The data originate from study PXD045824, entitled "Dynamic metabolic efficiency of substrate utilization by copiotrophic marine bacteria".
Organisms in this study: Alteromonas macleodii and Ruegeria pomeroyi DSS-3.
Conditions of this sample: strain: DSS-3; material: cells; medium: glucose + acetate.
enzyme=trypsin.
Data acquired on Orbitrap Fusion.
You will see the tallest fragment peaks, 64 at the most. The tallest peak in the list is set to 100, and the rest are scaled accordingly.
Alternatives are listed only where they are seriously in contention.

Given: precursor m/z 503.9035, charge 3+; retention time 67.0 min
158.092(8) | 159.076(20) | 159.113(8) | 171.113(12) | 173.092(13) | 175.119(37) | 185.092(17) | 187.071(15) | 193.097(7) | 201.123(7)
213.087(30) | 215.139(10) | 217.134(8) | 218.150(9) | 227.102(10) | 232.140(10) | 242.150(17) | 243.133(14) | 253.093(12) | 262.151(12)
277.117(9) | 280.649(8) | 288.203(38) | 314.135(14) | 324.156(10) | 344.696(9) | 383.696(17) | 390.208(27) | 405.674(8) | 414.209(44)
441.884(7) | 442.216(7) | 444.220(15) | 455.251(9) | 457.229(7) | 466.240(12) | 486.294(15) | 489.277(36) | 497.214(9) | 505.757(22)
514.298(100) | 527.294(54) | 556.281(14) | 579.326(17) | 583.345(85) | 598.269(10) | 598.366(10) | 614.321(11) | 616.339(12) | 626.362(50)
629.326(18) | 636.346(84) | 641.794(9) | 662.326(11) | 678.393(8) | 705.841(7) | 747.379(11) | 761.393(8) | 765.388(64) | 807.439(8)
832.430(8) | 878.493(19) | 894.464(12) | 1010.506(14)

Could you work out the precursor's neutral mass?
Evaluating 3 × (m/z − 1.00728) gives 1508.689 Da.

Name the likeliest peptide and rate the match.
ADPDTPFHDPELR 99%

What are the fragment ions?
m/z 158.092: y1-17
m/z 159.076: a2
m/z 175.119: y1
m/z 187.071: b2
m/z 288.203: y2
m/z 314.135: int. PDT
m/z 383.696: y6^2
m/z 441.884: y11^3
m/z 442.216: y11^3 iso1
m/z 457.229: y7^2
m/z 497.214: int. PFHD
m/z 505.757: y8^2
m/z 514.298: y4
m/z 556.281: y9^2
m/z 629.326: y5
m/z 662.326: y11^2
m/z 1010.506: y8
Likely also present: AGLEFVQSR (2+, m/z 503.77): b3 242.150, y2 262.151, y3 390.208, y4 489.277, y5 636.346, y6 765.388